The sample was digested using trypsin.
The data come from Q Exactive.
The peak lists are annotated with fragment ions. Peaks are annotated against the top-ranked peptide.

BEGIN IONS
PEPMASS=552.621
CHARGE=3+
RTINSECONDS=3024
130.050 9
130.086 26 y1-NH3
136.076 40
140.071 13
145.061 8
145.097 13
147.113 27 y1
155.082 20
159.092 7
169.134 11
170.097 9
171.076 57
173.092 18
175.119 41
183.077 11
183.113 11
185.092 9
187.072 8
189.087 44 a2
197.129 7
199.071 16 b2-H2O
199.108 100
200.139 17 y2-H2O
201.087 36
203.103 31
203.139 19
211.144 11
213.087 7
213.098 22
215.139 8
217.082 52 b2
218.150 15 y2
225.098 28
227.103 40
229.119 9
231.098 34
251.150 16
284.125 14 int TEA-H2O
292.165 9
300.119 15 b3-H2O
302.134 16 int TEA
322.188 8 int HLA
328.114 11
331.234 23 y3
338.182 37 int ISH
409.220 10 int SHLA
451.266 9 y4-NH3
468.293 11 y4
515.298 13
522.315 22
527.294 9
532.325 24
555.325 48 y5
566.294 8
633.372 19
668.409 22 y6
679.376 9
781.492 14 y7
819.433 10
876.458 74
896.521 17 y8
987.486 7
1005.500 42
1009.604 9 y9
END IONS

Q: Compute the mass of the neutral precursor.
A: The value is 1654.841 Da, the product of (m/z − 1.00728) and 3.

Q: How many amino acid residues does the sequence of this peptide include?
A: A total of 15 residues.

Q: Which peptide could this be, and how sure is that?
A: TDTEAELDLISHLAK [0.99]

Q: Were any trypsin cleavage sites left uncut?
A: No missed sites.

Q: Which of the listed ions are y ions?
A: y1, y2, y3, y4, y5, y6, y7, y8 and y9.